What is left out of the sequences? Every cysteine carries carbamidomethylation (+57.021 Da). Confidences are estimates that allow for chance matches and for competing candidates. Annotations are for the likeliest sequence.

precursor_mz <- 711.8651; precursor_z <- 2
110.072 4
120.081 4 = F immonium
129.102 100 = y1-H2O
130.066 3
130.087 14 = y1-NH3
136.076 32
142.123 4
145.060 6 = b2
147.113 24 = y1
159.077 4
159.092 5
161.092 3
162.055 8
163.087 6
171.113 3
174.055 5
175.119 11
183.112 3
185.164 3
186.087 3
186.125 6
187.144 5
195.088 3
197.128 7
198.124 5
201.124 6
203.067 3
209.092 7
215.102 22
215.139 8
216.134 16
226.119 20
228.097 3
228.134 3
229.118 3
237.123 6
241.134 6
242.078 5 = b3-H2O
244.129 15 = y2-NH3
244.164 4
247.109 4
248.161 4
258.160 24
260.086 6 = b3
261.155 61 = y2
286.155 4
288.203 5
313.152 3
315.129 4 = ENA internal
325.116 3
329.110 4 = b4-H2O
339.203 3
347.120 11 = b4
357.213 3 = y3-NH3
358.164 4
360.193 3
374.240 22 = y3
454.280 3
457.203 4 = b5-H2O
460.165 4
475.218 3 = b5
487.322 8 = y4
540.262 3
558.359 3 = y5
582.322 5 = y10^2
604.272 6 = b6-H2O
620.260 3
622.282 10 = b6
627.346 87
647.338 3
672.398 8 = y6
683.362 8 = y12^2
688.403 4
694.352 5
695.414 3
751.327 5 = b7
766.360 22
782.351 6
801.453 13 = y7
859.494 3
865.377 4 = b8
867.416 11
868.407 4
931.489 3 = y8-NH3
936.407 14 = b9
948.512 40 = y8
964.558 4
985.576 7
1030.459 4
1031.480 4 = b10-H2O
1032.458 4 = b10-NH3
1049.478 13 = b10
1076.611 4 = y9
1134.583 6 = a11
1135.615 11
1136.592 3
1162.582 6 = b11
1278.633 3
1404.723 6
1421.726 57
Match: GSDSKFENALLNK
Confidence: 0.99
Theoretical neutral mass: 1421.7151 Da
Mass error: +0.4 ppm
Share of listed intensity explained: 45%
Bonds covered: 12 of 12
Measured neutral mass: 1421.716 Da

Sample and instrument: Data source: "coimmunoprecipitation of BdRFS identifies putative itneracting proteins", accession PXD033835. The material is from Brachypodium distachyon. Experimental condition: material: leaf; health: healthy; extract: co-immunoprecipitation eluate, in-gel trypsin digest. The digest was prepared with trypsin. The measurements were made on Q Exactive HF. Processing: isotope clusters collapsed and converted to charge 1; other peaks left as measured.